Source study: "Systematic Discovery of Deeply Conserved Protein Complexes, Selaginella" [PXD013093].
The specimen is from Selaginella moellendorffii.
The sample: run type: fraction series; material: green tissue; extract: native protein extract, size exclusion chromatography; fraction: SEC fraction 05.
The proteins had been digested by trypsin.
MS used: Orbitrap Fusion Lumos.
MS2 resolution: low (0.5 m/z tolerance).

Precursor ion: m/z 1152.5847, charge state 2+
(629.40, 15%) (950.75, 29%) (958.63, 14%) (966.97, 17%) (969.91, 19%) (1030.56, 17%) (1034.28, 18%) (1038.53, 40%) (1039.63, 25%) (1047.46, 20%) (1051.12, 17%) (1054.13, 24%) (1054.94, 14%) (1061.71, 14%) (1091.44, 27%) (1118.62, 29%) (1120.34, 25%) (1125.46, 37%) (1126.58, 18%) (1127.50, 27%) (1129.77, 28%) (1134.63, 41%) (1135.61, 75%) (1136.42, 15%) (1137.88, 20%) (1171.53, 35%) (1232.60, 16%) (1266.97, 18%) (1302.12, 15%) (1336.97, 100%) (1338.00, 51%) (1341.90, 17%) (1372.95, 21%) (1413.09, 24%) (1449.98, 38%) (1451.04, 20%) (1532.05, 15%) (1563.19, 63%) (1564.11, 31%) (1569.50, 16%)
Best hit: PDEISSIILGQIEQYDQEVK - fairly high
Molecular formula: C101H162N24O37
Intensity explained: 39%
Cleavages seen: 5 of 19
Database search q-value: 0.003
Species: Selaginella moellendorffii
Order not shown by the fragments: P1-S6, G10-I12, E13-K20
Peak assignments: 629.40 -> b6 | 950.75 -> b9-H2O | 1038.53 -> y8 | 1039.63 -> y8 isotope | 1266.97 -> b12 | 1336.97 -> y11 | 1338.00 -> y11 isotope | 1449.98 -> y12 | 1451.04 -> y12 isotope | 1563.19 -> y13 | 1564.11 -> y13 isotope